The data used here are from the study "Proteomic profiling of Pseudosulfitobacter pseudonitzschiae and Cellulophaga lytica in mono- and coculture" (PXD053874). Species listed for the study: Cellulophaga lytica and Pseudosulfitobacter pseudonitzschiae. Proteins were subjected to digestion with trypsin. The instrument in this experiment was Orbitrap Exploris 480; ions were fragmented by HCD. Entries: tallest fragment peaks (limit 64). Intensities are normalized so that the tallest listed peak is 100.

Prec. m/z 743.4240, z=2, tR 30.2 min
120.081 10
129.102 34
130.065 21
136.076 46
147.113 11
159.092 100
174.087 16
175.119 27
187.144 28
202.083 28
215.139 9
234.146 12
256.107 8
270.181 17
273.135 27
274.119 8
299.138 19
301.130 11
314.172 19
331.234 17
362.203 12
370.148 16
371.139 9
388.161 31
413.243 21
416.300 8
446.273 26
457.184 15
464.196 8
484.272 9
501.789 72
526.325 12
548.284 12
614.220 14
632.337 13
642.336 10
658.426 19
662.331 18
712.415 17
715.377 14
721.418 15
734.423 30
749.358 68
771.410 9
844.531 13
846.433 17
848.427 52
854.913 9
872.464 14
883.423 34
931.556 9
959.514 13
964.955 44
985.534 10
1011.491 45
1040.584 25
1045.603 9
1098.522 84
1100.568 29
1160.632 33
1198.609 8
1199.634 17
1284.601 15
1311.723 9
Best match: VGIVDLTRGELGTR
Confidence: 90%
Elemental formula: C63H112N20O21 | Mass error: +1.6 ppm | Protein match: LmbE family protein (Celly_3144, F0RE06) | Location: 33-46 | Organism: Cellulophaga lytica
Interpreted peaks:
mz,ion
129.102,a(2)
175.119,y(1)
270.181,b(3)
446.273,y(4)
484.272,b(5)
501.789,y(9)++
632.337,y(6)
734.423,p-H2O++
771.410,y(7)-NH3
872.464,y(8)-NH3
1040.584,b(10)
1100.568,y(10)-NH3
1199.634,y(11)-NH3
1311.723,b(13)